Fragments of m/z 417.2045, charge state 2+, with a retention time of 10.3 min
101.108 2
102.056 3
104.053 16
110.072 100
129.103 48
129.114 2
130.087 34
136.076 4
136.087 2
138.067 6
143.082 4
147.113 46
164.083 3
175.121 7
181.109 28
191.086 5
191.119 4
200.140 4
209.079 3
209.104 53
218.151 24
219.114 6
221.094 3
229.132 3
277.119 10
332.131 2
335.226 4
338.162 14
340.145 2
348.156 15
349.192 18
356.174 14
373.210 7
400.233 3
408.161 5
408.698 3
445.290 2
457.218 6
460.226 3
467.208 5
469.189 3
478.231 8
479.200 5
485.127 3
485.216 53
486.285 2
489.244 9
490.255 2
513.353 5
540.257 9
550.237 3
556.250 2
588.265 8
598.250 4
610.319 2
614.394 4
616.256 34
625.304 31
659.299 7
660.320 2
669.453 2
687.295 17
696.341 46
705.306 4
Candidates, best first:
- HAFEMAK (prob. 0.99)
Elemental formula: C37H56N10O10S
Precursor error: +5.1 ppm
Cleavages seen: 6 of 6
From protein: 3-isopropylmalate dehydrogenase (leuB, Q6LZT4)
Residues: 148-154
Residues whose order the peaks leave open: none
Peaks accounted for:
101.108 2 imm K
102.056 3 imm E
104.053 16 imm M
110.072 100 imm H
129.103 48 y1-H2O+
129.114 2 none
130.087 34 y1-NH3+
136.076 4 none
136.087 2 none
138.067 6 none
143.082 4 none
147.113 46 y1+
164.083 3 none
175.121 7 none
181.109 28 a2+
191.086 5 none
191.119 4 int. AF-CO
200.140 4 y2-H2O+
209.079 3 none
209.104 53 b2+
218.151 24 y2+
219.114 6 int. AF
221.094 3 none
229.132 3 none
277.119 10 int. FE
332.131 2 int. EMA
335.226 4 none
338.162 14 b3-H2O+
340.145 2 none
348.156 15 int. AFE
349.192 18 y3+
356.174 14 b3+
373.210 7 none
400.233 3 none
408.161 5 int. FEM
408.698 3 none
445.290 2 none
457.218 6 a4+
460.226 3 y4-H2O+
467.208 5 b4-H2O+
469.189 3 none
478.231 8 y4+
479.200 5 int. AFEM
485.127 3 none
485.216 53 b4+
486.285 2 none
489.244 9 none
490.255 2 none
513.353 5 none
540.257 9 none
550.237 3 none
556.250 2 none
588.265 8 a5+
598.250 4 b5-H2O+
610.319 2 none
614.394 4 none
616.256 34 b5+
625.304 31 y5+
659.299 7 a6+
660.320 2 none
669.453 2 none
687.295 17 b6+
696.341 46 y6+
705.306 4 none

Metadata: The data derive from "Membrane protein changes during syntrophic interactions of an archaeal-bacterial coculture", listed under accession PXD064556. Organisms in this study: Nitratidesulfovibrio vulgaris str. Hildenborough and Methanococcus maripaludis S2. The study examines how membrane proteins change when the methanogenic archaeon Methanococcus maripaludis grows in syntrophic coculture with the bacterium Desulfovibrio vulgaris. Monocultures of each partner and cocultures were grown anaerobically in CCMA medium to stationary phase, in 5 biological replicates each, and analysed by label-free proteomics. Conditions of this sample: material: whole cells; medium: CCMA medium, anaerobic, 37 °C; time: stationary phase. Proteolysis: trypsin. The spectra come from Orbitrap Exploris 480, and fragmentation was by HCD.